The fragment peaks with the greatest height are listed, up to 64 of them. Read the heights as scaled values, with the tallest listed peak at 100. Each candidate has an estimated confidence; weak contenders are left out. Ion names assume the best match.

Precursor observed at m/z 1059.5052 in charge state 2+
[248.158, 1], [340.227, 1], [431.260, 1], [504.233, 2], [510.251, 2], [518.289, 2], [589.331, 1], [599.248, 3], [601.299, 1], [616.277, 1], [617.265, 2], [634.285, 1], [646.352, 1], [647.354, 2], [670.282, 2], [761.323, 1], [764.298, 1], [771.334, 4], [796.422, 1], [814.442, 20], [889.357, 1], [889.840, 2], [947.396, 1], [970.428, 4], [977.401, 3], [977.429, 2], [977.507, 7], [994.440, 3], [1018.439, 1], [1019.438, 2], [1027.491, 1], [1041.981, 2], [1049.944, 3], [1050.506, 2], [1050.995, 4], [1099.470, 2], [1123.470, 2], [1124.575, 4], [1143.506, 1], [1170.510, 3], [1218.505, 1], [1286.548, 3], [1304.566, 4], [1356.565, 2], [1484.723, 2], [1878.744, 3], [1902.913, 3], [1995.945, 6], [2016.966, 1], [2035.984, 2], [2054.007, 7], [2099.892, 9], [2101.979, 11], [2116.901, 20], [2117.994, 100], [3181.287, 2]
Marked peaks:
- y4, 431.26
- y5, 518.29
- y6, 589.33
- b6-H2O, 616.28
- b6-NH3, 617.27
- b6, 634.29
- y7, 646.35
- b7-NH3, 764.30
- y9, 814.44
- b9-NH3, 977.40
- y10, 977.51
- b9, 994.44
- prec-H2O 2+, 1050.51
- prec-NH3 2+, 1051.00
- y11, 1124.58
- b11-H2O, 1286.55
- b11, 1304.57
- y14, 1484.72
- y18, 1902.91
- prec, 2117.99
Likeliest peptide: QSAM(ox)SIM(ox)NVFYPAGASGLNK - 90%
Elemental formula: C91H144N24O30S2 | Explained intensity: 60% | Bonds covered: 9 of 19 | Observed mass: 2116.996 Da

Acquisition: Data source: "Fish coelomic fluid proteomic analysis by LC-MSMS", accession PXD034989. The peptides come from proteins digested with trypsin. Measured on timsTOF Pro.